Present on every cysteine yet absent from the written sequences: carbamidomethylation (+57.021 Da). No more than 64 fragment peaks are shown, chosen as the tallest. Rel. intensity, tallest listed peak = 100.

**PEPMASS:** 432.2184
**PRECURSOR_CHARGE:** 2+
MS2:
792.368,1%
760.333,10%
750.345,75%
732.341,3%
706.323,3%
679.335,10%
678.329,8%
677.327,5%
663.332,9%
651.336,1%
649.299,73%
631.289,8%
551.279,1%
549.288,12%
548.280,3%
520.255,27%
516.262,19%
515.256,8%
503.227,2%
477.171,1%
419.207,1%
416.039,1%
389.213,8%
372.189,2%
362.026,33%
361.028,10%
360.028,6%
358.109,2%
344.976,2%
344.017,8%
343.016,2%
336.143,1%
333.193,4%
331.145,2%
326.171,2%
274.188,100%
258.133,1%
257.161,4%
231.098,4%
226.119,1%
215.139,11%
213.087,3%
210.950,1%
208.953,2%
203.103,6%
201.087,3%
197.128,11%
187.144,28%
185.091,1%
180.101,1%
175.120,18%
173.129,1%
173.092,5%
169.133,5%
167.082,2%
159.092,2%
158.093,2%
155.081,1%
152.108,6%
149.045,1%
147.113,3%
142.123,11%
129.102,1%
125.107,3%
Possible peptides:
* LTEMDVR (confident, 99%)
Modified residues: none
Theoretical neutral mass: 862.4219 Da
Explained intensity: 64%
Bonds covered: 6 of 6
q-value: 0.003
Ions assigned:
m/z 175.120: y1
m/z 274.188: y2
m/z 389.213: y3
m/z 520.255: y4
m/z 649.299: y5
m/z 750.345: y6
m/z 215.139: b2
m/z 158.093: y1-NH3
m/z 257.161: y2-NH3
m/z 372.189: y3-NH3
m/z 503.227: y4-NH3
m/z 631.289: y5-H2O
m/z 732.341: y6-H2O
m/z 197.128: b2-H2O
m/z 326.171: b3-H2O
m/z 187.144: a2
m/z 203.103: TE-CO internal
m/z 213.087: TE-H2O internal
m/z 231.098: TE internal

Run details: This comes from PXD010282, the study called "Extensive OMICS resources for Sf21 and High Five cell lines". Organisms in this study: Spodoptera frugiperda and Trichoplusia ni. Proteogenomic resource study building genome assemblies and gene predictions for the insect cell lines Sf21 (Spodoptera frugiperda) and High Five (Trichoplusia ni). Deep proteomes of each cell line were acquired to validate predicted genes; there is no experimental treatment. Recorded for this sample: strain: High Five; material: cells; extract: tryptic peptides, high pH reversed-phase prefractionated; method: MaxQuant Andromeda peak list, HCD FTMS. Cleaved with trypsin. Processing: isotope clusters collapsed and converted to charge 1; other peaks left as measured.